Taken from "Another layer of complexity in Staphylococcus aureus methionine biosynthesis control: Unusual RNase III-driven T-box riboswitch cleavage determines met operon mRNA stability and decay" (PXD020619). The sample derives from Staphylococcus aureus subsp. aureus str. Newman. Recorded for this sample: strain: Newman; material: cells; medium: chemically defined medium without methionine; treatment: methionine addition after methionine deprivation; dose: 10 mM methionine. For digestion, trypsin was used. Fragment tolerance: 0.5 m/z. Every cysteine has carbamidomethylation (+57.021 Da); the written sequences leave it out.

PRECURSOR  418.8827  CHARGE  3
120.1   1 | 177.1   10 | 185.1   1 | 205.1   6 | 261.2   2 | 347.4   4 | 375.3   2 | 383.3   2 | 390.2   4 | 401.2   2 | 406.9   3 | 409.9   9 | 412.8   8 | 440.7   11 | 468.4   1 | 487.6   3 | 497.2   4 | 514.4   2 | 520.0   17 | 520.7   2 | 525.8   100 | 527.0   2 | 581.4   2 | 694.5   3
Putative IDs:
1. GFGIDEDVAR[Label:13C(6)15N(4)]R[Label:13C(6)15N(4)], 0.99
Molecular formula: C40[13C]12H83N9[15N]8O18 | Calculated mass: 1253.6267 Da | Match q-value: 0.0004 | From protein: Aerobic glycerol-3-phosphate dehydrogenase (glpD, Q99UH2) | Location: 436-446 | Species: Staphylococcus aureus | Precursor neutral mass: 1253.626 Da | Order not shown by the fragments: G1-F2, D5-R10
Peak labels:
120.1  imm. F
177.1  a2
185.1  y1
205.1  b2
375.3  b4
412.8  prec-H2O+++
440.7  y7++
497.2  y8++
525.8  y9++